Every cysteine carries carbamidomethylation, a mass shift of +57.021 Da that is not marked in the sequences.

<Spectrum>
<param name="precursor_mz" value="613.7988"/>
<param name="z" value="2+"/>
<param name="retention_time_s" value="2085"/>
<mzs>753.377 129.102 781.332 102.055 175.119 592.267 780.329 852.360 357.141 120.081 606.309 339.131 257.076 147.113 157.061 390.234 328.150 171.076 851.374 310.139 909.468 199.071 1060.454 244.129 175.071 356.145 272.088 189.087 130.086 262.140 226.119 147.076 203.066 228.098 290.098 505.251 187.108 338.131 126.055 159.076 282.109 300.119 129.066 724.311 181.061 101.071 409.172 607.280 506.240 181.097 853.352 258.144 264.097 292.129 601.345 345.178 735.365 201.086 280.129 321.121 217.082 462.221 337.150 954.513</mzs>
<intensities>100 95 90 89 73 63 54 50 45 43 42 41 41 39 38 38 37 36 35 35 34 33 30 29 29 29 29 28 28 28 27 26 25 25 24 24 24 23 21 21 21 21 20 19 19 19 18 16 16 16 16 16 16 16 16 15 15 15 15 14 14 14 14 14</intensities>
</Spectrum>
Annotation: 147.11 = y1 +K, 262.14 = y2 +D, 390.23 = y3 +K, 606.31 = y5 +TD, 753.38 = y6 +F, 909.47 = y8 +GV, 217.08 = b2 +ES, 129.10 = y1-H2O, 130.09 = y1-NH3, 244.13 = y2-H2O, 735.37 = y6-H2O, 199.07 = b2-H2O, 300.12 = b3-H2O, 357.14 = b4-H2O, 102.06 = a1, 189.09 = a2, 258.14 = TGV internal, 345.18 = TDK internal, 120.08 = immonium F
Possible peptides:
- ESTGVFTDKDK 99%
Theoretical neutral mass: 1225.5826 Da; Precursor error: +0.3 ppm; Bonds covered: 7 of 10; Neutral mass: 1225.583 Da; Cleavage: one end was not made by the enzyme; Order taken from the database: E1-S2, G4-V5, T7-D8

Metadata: Biological source: Arabidopsis thaliana. Experimental condition: genotype: FER-GFP transgenic; treatment: FER-GFP pull-down. The protease here was trypsin. Recorded with HCD fragmentation (instrument: Q Exactive Plus).